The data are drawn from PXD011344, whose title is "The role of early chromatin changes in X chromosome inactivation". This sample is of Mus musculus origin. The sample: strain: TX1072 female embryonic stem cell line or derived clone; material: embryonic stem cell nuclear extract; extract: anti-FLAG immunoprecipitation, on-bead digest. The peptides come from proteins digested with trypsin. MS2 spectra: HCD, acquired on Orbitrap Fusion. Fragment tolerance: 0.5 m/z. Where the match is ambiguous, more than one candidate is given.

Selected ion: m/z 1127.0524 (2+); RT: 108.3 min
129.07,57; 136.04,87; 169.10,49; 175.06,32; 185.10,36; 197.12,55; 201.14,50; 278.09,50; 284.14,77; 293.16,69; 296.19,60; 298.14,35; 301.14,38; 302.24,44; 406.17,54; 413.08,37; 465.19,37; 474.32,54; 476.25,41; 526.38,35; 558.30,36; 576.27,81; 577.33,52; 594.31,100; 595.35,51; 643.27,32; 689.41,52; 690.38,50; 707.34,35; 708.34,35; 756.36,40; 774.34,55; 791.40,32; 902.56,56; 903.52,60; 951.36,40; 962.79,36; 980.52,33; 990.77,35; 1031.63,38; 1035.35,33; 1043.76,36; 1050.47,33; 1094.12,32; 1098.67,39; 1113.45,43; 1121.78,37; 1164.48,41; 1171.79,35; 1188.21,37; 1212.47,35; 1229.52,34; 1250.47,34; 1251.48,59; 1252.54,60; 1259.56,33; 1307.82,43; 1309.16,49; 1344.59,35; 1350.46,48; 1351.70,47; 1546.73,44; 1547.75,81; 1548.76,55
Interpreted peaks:
y1-H2O	129.07
imm Y	136.04
b3-H2O	284.14
b3	302.24
b4	465.19
b5-H2O	576.27
b5	594.31
b5 isotope	595.35
b6-H2O	689.41
b6	707.34
y6	756.36
y7 or b8	903.52
y10	1164.48
y11	1251.48
y12	1350.46
y14	1546.73
Match: TSLYEIPVVSSSSFFEEFGK
Confidence: near certain
Precursor error: +0.6 ppm | Matched intensity: 31% | Protein: Inhibitor of Bruton tyrosine kinase (Ibtk, Q6ZPR6) | Position in protein: 534-553 | Organism: Mus musculus | Measured neutral mass: 2252.090 Da | Order taken from the database: T1-L3, P7-V8, S11-F14, F15-K20